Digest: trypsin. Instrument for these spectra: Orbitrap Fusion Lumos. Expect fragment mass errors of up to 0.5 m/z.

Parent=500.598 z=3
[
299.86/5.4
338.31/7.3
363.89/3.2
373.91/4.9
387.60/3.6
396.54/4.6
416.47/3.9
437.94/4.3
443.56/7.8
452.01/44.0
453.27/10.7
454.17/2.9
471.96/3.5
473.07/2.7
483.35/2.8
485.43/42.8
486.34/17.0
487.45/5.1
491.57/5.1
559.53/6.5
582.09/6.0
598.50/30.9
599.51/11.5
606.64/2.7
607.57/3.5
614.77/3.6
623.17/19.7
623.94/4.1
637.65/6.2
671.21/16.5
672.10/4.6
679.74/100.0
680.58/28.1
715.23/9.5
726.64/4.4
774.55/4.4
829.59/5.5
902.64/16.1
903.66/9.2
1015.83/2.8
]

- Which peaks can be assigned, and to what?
    338.31 y2
  485.43 y3
  598.50 y4
  299.86 y4(2+)
  726.64 y5
  363.89 y5(2+)
  623.17 y9(2+)
  679.74 y10(2+)
  715.23 y11(2+)
  774.55 b7
  902.64 b8
  452.01 b8(2+)
  1015.83 b9
  582.09 b10(2+)
  671.21 y10-NH3(2+)
  486.34 y3 13C
  599.51 y4 13C
  903.66 b8 13C

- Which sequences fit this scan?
  AALAHFYQIFYR
Confidence: 0.99

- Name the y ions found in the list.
  y2, y3, y4, y5, y9, y10 and y11.

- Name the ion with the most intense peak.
  The peak at m/z 679.74 is assigned to y10(2+), which represents the last 10 residues (LAHFYQIFYR), charge 2+.